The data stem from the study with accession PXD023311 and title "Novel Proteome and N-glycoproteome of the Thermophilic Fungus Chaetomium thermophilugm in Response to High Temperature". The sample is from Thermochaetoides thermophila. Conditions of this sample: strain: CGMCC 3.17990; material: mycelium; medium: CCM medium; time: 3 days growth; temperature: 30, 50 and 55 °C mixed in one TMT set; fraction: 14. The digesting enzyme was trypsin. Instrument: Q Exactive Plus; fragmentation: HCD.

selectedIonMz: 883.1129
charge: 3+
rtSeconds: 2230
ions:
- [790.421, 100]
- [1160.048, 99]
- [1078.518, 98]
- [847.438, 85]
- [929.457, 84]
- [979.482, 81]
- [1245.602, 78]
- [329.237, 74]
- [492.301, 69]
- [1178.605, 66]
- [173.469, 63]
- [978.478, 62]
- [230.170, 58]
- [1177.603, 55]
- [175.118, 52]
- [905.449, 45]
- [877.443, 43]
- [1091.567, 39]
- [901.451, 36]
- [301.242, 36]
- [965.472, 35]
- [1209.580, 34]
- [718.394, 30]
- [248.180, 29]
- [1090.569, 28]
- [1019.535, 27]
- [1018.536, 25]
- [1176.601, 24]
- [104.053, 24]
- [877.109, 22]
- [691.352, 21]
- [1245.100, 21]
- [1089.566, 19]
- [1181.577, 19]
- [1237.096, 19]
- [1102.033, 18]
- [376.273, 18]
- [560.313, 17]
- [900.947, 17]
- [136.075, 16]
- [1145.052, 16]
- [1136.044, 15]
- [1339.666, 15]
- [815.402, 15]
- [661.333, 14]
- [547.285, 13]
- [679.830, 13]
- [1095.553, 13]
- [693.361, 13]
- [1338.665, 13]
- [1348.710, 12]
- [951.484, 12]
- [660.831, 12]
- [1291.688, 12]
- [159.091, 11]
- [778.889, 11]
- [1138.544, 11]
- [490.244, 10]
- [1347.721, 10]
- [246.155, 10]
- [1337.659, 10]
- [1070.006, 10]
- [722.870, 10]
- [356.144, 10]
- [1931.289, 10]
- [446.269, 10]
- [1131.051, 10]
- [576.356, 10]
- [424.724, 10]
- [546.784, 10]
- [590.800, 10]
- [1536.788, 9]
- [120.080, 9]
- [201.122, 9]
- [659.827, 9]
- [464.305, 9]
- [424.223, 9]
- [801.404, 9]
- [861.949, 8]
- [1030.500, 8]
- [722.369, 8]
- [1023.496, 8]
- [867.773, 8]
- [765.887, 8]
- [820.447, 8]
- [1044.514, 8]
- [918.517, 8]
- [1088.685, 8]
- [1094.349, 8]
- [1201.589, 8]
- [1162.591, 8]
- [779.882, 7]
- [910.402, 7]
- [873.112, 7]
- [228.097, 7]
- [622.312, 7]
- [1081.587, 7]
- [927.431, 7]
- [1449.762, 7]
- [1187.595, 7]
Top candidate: [TMT6plex]-VYPEEMISTGISAIDVMNSIAR + a sodium ion in place of a proton (+21.982 Da) (site open)
Reliability: highly likely, 90%
Protein match: Vacuolar proton pump subunit B (CTHT_0005300, G0RY39); Position in protein: 135-156; Species: Chaetomium thermophilum; Observed mass: 2646.317 Da
Annotated peaks: 175.118 y1, 246.155 y2, 446.269 y4, 560.313 y5, 691.352 y6, 790.421 y7, 927.431 y8, 778.889 y15 2+, 900.947 y17 2+, 965.472 y18 2+, 1078.518 y20 2+, 1160.048 y21 2+, 329.237 b1, 492.301 b2, 718.394 b4, 847.438 b5, 978.478 b6, 1091.567 b7, 1178.605 b8, 1449.762 b11, 1536.788 b12, 910.402 y8-NH3, 1023.496 y9-NH3, 1070.006 y20-NH3 2+, 301.242 a1, 464.305 a2, 877.109 precursor-H2O 3+, 877.443 precursor-NH3 3+, 201.122 internal-IS, 356.144 internal-PEE, 104.053 imm M, 136.075 imm Y, 230.170 tag ion, 901.451 y17 2+ 13C